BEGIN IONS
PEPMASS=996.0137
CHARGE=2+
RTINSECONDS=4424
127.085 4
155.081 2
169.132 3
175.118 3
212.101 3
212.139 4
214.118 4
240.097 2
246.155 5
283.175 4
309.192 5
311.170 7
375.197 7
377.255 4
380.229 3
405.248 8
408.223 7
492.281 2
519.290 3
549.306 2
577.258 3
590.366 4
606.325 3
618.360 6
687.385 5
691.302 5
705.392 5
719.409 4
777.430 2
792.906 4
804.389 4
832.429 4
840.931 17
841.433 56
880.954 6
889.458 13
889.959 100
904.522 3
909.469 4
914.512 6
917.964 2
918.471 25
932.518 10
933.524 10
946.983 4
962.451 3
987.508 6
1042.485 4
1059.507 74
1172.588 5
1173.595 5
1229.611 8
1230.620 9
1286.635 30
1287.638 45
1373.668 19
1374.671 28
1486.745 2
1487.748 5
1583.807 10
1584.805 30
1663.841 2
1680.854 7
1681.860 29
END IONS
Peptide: VGGPPPLSGGLPGTLNSDEAR
ID confidence: 0.99
Next best: none found
Molecular formula: C85H139N25O30 | Calculated mass: 1990.0120 Da | Mass error: +0.4 ppm | Explained intensity: 59% | Cleavages seen: 17 of 20 | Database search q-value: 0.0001 | Protein: 16 kDa subunit of oxygen evolving system of photosystem II (psbQ, Q7Y1T5) | Position in protein: 93-113 | Precursor neutral mass: 1990.013 Da | Stretches of unproven order: V1-G2, G13-T14, S17-D18
Fragment matches: 1059.507 y10, 1287.638 y13+i, 1286.635 y13, 1374.671 y14+i, 1373.668 y14, 840.931 y17^2, 889.458 y18^2, 933.524 b11+i, 932.518 b11, 1583.807 y16, 1230.620 y12+i, 1229.611 y12, 405.248 internal PPPL, 1680.854 y17, 375.197 y3, 408.223 b5, 311.170 b4, 880.954 y18-NH3^2, 914.512 b11-H2O, 618.360 b7, 987.508 prec-NH3^2, 691.302 y6, 705.392 b8, 246.155 y2, 687.385 b8-H2O, 1173.595 y11+i, 1172.588 y11, 283.175 a4, 127.085 internal GP-CO, 590.366 a7, 1042.485 y10-NH3, 214.118 b3, 804.389 y7, 962.451 y9, 380.229 a5, 577.258 y5, 904.522 a11, 175.118 y1, 212.101 internal GGP, 155.081 internal GP, 492.281 internal PPPLS, 917.964 y19^2, 1663.841 y17-NH3, 549.306 internal PPPLSG, 1486.745 y15

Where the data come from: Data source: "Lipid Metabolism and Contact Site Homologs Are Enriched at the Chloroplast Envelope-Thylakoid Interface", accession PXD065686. The biological material was derived from Lathyrus oleraceus. Conditions of this sample: material: chloroplast membrane fraction; extract: sucrose gradient membrane fraction, in-gel tryptic digest. Protease used: trypsin. Run on Orbitrap Eclipse.